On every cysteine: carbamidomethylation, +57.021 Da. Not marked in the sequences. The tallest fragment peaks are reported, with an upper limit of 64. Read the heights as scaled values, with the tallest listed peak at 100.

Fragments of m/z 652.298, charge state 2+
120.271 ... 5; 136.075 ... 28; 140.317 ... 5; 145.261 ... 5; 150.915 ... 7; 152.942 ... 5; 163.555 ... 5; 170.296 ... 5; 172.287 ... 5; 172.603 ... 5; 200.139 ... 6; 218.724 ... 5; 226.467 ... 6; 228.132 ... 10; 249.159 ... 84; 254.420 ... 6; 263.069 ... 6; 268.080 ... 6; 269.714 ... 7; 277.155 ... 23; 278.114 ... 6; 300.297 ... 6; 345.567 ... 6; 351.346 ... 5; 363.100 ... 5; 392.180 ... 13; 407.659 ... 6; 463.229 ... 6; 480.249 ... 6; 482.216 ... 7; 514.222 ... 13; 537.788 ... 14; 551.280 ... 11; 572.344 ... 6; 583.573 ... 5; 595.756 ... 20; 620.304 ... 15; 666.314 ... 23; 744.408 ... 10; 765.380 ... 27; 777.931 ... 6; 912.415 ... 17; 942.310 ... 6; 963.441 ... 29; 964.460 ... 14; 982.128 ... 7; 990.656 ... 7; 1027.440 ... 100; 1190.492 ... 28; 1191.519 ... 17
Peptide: LYDM[Oxidation]VDAEGFK
Confidence: 99%
Competing matches: none
Chemical formula: C58H86N12O20S | Explained intensity: 64% | Taxon: Saccharomyces cerevisiae | Specificity: one end was not made by the enzyme | Order not fixed by the main ion series: E8-K11
Ion assignments: 480.249: y4; 551.280: y5 +A; 666.314: y6 +D; 765.380: y7 +V; 912.415: y8 +M[Oxidation]; 1027.440: y9 +D; 514.222: y9^2+; 1190.492: y10 +Y; 595.756: y10^2+; 277.155: b2 +LY; 392.180: b3 +D; 963.441: y9-CH4SO; 249.159: a2; 263.069: int DM[Oxidation]; 136.075: immonium Y

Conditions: Sampled organism(s): Saccharomyces cerevisiae. The study maps lysine succinylation of proteins in purified mitochondria of Saccharomyces cerevisiae. Mitoplasts from wild type and an LSC1 deletion strain (succinyl-CoA ligase subunit) were analysed in biological triplicates, with anti-succinyllysine enrichment and a protein background aliquot. Sample conditions: material: mitochondria (mitoplasts); genotype: wild type; extract: anti-succinyllysine enrichment. Enzyme used for proteolysis: trypsin. Instrument used: LTQ Orbitrap Elite. Fragmentation used: HCD.